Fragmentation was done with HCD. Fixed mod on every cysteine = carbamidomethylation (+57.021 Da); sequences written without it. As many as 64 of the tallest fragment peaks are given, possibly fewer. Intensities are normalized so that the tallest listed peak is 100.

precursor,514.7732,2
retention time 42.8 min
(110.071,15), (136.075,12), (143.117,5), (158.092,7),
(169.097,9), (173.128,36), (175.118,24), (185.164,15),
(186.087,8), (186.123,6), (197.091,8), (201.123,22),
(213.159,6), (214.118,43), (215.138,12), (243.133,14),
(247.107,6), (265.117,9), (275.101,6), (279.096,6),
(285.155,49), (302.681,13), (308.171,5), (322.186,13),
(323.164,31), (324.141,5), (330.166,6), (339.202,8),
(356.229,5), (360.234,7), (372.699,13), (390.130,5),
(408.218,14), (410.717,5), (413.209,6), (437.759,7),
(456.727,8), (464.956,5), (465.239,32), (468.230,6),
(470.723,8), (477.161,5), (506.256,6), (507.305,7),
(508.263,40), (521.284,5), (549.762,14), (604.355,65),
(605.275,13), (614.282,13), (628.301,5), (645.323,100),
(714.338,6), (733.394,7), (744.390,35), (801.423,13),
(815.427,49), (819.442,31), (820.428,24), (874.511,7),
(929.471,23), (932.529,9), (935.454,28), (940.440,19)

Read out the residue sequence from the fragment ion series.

Precursor neutral mass is 1027.532 Da (m/z 514.7732, charge state 2+).

y ladder from the C-terminus, baseline water + proton = 19.018:
y1 175.118: +156.100 = R
y2 322.186: +147.068 = F
y3 508.263: +186.077 = W
y4 645.323: +137.060 = H
y5 744.390: +99.067 = V
y6 815.427: +71.037 = A
y7 929.471: +114.044 = N
From the last y ion up to MH+: 99.07 = V

b series, N-terminal residue first, counted from a proton (1.007):
b2 214.118: +213.111 = a mass that would fit G + R, or N + V
b3 285.155: +71.037 = A
b5 521.284: +236.129 = a mass that would fit H + V
Taking water and the last b ion from MH+ leaves 489.24 = a gap (residues unknown)

It matches VNAVHWFR, which is 1027.535 Da by calculation.

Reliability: near certain
Fragment ions: y1 = 175.118; y2 = 322.186; y3 = 508.263; y4 = 645.323; y4^2+ = 323.164; y5 = 744.390; y5^2+ = 372.699; y6 = 815.427; y6^2+ = 408.218; y7 = 929.471; y7^2+ = 465.239; b2 = 214.118; b3 = 285.155; b5 = 521.284; y1-17 = 158.092; y4-17 = 628.301; y7-17^2+ = 456.727; b2-17 = 197.091; a2 = 186.123; p-17^2+ = 506.256; internal-NA = 186.087; internal-AVH = 308.171; imm(H) = 110.071